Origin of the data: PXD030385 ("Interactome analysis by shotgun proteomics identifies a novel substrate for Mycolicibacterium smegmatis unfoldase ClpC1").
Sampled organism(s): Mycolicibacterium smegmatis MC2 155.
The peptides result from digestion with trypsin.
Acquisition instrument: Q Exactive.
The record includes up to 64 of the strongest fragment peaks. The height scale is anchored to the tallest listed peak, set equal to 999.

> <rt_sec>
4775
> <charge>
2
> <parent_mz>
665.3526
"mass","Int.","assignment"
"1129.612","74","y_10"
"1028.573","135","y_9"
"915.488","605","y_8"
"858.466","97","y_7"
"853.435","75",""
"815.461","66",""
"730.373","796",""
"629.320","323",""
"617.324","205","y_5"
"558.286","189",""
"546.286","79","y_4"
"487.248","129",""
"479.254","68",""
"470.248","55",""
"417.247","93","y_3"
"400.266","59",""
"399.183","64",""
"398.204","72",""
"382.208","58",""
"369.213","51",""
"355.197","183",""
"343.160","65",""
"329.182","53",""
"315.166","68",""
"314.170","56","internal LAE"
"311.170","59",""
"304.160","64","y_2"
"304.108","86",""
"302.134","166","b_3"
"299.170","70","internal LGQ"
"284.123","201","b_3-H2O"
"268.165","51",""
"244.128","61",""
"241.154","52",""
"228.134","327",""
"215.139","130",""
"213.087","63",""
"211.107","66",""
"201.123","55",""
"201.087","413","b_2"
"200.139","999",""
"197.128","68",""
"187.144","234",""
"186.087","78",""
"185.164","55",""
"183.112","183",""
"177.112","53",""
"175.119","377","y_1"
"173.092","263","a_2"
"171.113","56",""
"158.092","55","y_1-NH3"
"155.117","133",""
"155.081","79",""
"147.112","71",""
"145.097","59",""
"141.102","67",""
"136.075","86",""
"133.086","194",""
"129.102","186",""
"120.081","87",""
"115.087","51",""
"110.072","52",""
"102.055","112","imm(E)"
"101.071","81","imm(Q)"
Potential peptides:
1. AETLGQLAEIER	99%
PTMs: none | Elemental formula: C56H96N16O21 | Precursor error: -2.2 ppm | Intensity explained: 34% | Backbone bonds with an ion: 9 of 11 | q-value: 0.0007 | Source protein: Peptidase M20 domain-containing protein 2 (MSMEG_1679, A0QT17) | Residues: 240-251 | Neutral mass: 1328.691 Da